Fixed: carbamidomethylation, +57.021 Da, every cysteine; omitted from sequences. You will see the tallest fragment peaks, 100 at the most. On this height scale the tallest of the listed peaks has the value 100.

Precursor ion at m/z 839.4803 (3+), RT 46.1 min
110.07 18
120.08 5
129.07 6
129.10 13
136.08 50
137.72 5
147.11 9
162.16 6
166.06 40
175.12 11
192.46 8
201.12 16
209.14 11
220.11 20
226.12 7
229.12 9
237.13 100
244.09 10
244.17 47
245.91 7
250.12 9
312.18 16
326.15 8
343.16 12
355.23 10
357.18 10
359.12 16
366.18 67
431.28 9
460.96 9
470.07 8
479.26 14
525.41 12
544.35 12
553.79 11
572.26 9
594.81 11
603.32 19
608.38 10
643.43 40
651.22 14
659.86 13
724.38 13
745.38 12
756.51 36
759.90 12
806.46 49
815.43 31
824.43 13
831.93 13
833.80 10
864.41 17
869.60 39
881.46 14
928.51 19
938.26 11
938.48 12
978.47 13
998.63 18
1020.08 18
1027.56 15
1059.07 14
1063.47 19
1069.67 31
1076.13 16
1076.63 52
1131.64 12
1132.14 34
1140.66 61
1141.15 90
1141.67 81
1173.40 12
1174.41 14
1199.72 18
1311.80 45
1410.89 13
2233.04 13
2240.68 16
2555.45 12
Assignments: [(237.13, "b2"), (366.18, "b3"), (1140.66, "y19++"), (806.46, "y20+++"), (1311.80, "y11"), (643.43, "y5"), (869.60, "y7"), (756.51, "y6"), (1132.14, "y19-NH3++"), (1069.67, "y9"), (815.43, "b14-H2O++"), (603.32, "b10++"), (928.51, "b16-H2O++"), (998.63, "y8"), (110.07, "imm H"), (864.41, "b7"), (1076.13, "y18++"), (479.26, "b4"), (824.43, "b14++"), (978.47, "b8"), (659.86, "b11++"), (1410.89, "y12"), (724.38, "b12++"), (129.10, "y1-H2O"), (1131.64, "y19-H2O++"), (544.35, "y4"), (759.90, "b13++"), (553.79, "b9++"), (594.81, "b10-NH3++"), (209.14, "a2"), (833.80, "p-NH3+++"), (147.11, "y1"), (431.28, "y3")]
Candidates:
- VHELEQQNKVLEAELLVLRQK [0.99]
Modifications: none | Elemental formula: C111H190N32O34 | Taxon: Homo sapiens

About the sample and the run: Species sampled: Homo sapiens. Enzyme: trypsin. MS2 fragmentation method: HCD.